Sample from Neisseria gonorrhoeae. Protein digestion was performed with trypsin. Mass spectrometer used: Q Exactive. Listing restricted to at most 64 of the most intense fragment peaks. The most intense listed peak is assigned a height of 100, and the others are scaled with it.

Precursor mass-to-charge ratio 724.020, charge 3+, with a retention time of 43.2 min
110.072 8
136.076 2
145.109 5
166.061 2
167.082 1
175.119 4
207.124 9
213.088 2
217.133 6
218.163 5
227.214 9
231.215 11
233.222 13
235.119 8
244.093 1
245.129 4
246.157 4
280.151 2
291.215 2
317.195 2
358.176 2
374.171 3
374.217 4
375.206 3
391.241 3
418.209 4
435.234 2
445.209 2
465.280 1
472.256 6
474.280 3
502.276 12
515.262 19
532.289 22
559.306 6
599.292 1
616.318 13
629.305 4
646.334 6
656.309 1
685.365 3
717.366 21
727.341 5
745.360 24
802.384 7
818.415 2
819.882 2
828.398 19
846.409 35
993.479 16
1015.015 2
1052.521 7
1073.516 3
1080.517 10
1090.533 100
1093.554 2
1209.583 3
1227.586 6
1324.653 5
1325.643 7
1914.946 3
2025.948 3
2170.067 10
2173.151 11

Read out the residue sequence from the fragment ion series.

Neutral precursor mass: 2169.038 Da, from m/z 724.020 at charge 3+.

Starting from water plus a proton (19.018), the y series reads from the C-terminus:
y1 175.119: +156.101 = R
y3 435.234: +260.115 = a gap (could be L/I + M(+15.99), or P + Y, in either order)
y4 532.289: +97.055 = P
y5 646.334: +114.045 = N
y6 717.366: +71.032 = A
y8 993.479: +276.113 = a gap (could be E + F, in either order)
y9 1090.533: +97.054 = P
y10 1227.586: +137.053 = H
Last y ion to MH+: 942.46 = a gap of unknown composition

b-ion ladder, read starting at the N-terminus, from a single proton (1.007):
b1 246.157: +245.150 = T with the terminal +144.10
b2 317.195: +71.038 = A
b3 374.217: +57.022 = G
b4 502.276: +128.059 = Q
b(n) 616.318: +114.042 = a mass that would fit N, or G + G
b(n) 745.360: +129.042 = E
b(n) 846.409: +101.049 = T
b(n) 1080.517: +234.108 = a gap (could be A + Y, or F + S, or H + P, in either order)
b(n) 1324.653: +244.136 = a gap (could be F + P, or L/I + M, in either order)

Joining the ladders at b 846.409 and y 1227.586: 97.06 = P
Joining the ladders at b 1324.653 and y 993.479: 147.08 = F
Joining the ladders at b 1324.653 and y 717.366: 129.03 = E

Reading, N- to C-terminus: (+144.10)-TAGQ{114.042}ETPHPFEANP{260.115}R (unresolved stretches are given as masses).

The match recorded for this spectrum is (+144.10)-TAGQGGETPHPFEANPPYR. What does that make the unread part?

The gap of 114.042 is GG, calculated 114.043.
The gap of 260.115 is PY, calculated 260.116.
Whole peptide: calculated 2169.036 Da, measured 2169.038.

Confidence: almost certain
Fragment assignments:
m/z 110.072: imm. H
m/z 136.076: imm. Y
m/z 145.109: whole tag
m/z 175.119: y1
m/z 207.124: internal PH-CO
m/z 217.133: internal PF-CO
m/z 218.163: a1
m/z 235.119: internal PH
m/z 244.093: internal GGE
m/z 245.129: internal PF
m/z 246.157: b1
m/z 317.195: b2
m/z 358.176: internal PPY
m/z 374.171: internal PFE
m/z 374.217: b3
m/z 418.209: y3-NH3
m/z 435.234: y3
m/z 445.209: internal PFEA
m/z 474.280: a4
m/z 502.276: b4
m/z 515.262: y4-NH3
m/z 532.289: y4
m/z 599.292: b6-NH3
m/z 616.318: b6
m/z 629.305: y5-NH3
m/z 646.334: y5
m/z 656.309: internal PFEANP
m/z 717.366: y6
m/z 727.341: b13^2+
m/z 745.360: b7
m/z 818.415: a8
m/z 819.882: b15^2+
m/z 828.398: b8-H2O
m/z 846.409: b8
m/z 993.479: y8
m/z 1052.521: a10
m/z 1073.516: y9-NH3
m/z 1080.517: b10
m/z 1090.533: y9
m/z 1209.583: y10-H2O
m/z 1227.586: y10
m/z 1324.653: b12